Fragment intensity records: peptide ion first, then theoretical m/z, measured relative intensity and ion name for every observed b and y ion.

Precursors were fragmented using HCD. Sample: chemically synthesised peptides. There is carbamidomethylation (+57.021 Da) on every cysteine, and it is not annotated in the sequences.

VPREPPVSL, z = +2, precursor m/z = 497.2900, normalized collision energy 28
132.102 240 y1+
197.128 20 b2+
219.134 999 y2+
290.166 170 b5++
338.692 290 b6++
353.230 20 b3+
388.227 70 b7++
415.255 20 y4+
431.743 110 b8++
447.756 70 y8++
482.272 90 b4+
512.308 40 y5+
579.325 180 b5+
676.378 110 b6+
775.446 829 b7+
797.452 20 y7+
862.478 150 b8+
894.504 80 y8+

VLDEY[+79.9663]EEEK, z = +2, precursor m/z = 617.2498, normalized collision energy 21
147.113 20 y1+
213.160 400 b2+
276.155 30 y2+
328.187 70 b3+
457.229 30 b4+
511.174 100 y7++
534.241 20 y4+
567.716 220 y8++
700.259 10 b5+
777.270 70 y5+
906.313 90 y6+
958.344 20 b7+
1021.340 999 y7+
1087.387 20 b8+
1134.424 90 y8+

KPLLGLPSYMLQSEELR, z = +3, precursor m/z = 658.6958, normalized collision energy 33
175.119 160 y1+
226.155 20 b2+
288.203 240 y2+
339.239 40 b3+
360.244 10 b7++
381.193 30 y6++
403.760 10 b8++
417.246 140 y3+
437.735 30 y7++
452.323 70 b4+
485.292 40 b9++
509.345 50 b5+
546.288 190 y4+
550.812 50 b10++
622.429 370 b6+
633.320 999 y5+
676.829 20 y11++
761.379 909 y6+
806.513 190 b8+
874.463 589 y7+
969.577 480 b9+
1005.503 190 y8+
1100.617 370 b10+
1168.567 40 y9+
1213.701 80 b11+
1255.599 30 y10+

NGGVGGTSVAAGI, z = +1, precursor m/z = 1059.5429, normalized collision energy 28
229.093 621 b3+
328.162 729 b4+
331.198 351 y4+
442.204 216 b6+
543.252 675 b7+
630.284 405 b8+
729.353 918 b9+
732.389 918 y9+
800.390 999 b10+
871.427 756 b11+
928.448 459 b12+

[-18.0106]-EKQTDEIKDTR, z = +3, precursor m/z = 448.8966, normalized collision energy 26
175.119 40 y1+
240.134 290 b2+
260.148 140 y4++
276.167 999 y2+
316.690 440 y5++
368.193 100 b3+
381.211 130 y6++
391.194 290 y3+
438.725 160 y7++
469.241 50 b4+
489.249 529 y8++
519.289 340 y4+
535.262 549 b9++
553.278 390 y9++
584.267 180 b5+
632.373 80 y5+
713.310 170 b6+
761.415 30 y6+
826.394 40 b7+
977.490 20 y8+

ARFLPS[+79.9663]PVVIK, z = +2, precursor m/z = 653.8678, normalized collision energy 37
147.113 999 y1+
228.146 100 b2+
260.197 659 y2+
359.265 270 y3+
375.214 100 b3+
488.298 829 b4+
555.386 170 y5+
585.351 40 b5+
752.349 50 b6+
948.470 240 b8+
1047.539 150 b9+

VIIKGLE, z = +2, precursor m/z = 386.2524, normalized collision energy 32
148.060 270 y1+
213.160 240 b2+
261.145 50 y2+
318.166 60 y3+
446.261 999 y4+
511.360 50 b5+
559.345 999 y5+
624.444 10 b6+
672.429 210 y6+

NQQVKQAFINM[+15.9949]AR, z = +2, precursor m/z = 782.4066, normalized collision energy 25
175.119 140 y1+
243.109 529 b2+
246.156 60 y2+
371.167 759 b3+
470.236 709 b4+
507.234 290 y4+
547.792 90 y9++
597.327 60 y10++
598.331 100 b5+
620.318 200 y5+
661.356 320 y11++
725.385 100 y12++
726.389 300 b6+
767.387 440 y6+
797.426 250 b7+
838.424 659 y7+
944.495 80 b8+
966.483 959 y8+
1057.579 190 b9+
1094.578 999 y9+
1193.646 390 y10+
1321.704 220 y11+
1389.694 50 b12+

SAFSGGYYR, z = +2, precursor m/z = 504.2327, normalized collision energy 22
159.076 390 b2+
175.119 20 y1+
306.145 260 b3+
338.182 30 y2+
393.177 130 b4+
425.198 949 y7++
450.198 20 b5+
460.717 30 y8++
501.246 30 y3+
558.267 150 y4+
615.289 649 y5+
702.321 999 y6+
849.389 639 y7+
920.426 10 y8+

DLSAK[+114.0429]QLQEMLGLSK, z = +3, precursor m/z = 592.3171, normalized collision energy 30
147.113 140 y1+
229.118 749 b2+
234.145 490 y2+
315.166 30 b5++
316.150 170 b3+
324.691 30 y6++
347.229 80 y3+
379.196 40 b6++
404.250 659 y4+
435.738 40 b7++
453.242 30 y8++
509.784 40 y9++
517.334 460 y5+
564.288 40 b9++
629.325 70 b5+
648.375 430 y6+
686.350 180 b11++
694.882 809 y11++
730.401 260 y12++
757.384 260 b6+
773.917 999 y13++
777.417 999 y7+
870.468 130 b7+
905.476 579 y8+
1018.560 410 y9+
1146.619 330 y10+

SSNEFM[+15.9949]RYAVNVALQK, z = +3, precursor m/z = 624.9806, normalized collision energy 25
147.113 98 y1+
175.071 235 b2+
275.171 59 y2+
289.114 20 b3+
336.706 39 y6++
386.240 59 y7++
388.255 78 y3+
418.157 118 b4+
459.293 274 y4+
516.216 118 b8++
551.735 294 b9++
558.361 157 y5+
581.341 196 y10++
601.269 98 b10++
654.858 274 y11++
658.290 118 b11++
672.404 607 y6+
707.825 98 b12++
728.392 744 y12++
771.472 392 y7+
792.914 392 y13++
842.509 196 y8+
849.935 999 y14++
893.451 137 y15++
1005.573 20 y9+
1102.462 137 b9+
1201.531 39 b10+

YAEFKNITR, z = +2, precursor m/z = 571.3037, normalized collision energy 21
175.119 122 y1+
235.108 512 b2+
364.150 560 b3+
389.732 134 y6++
454.253 999 y7++
489.772 512 y8++
503.294 548 y4+
511.219 134 b4+
631.389 573 y5+
778.457 670 y6+
907.500 597 y7+

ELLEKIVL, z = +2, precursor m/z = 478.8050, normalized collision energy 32
132.102 999 y1+
231.170 320 y2+
243.134 869 b2+
356.218 60 b3+
472.349 310 y4+
485.261 90 b4+
601.392 320 y5+
613.356 220 b5+
714.476 270 y6+
726.440 220 b6+
825.508 120 b7+

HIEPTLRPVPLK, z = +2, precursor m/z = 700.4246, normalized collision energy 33
147.113 196 y1+
251.150 714 b2+
357.250 125 y3+
380.193 178 b3+
510.832 54 y9++
627.372 54 b11++
631.895 54 y11++
691.377 285 b6+
1020.656 767 y9+
1043.600 71 b9+
1149.699 999 y10+
1262.783 268 y11+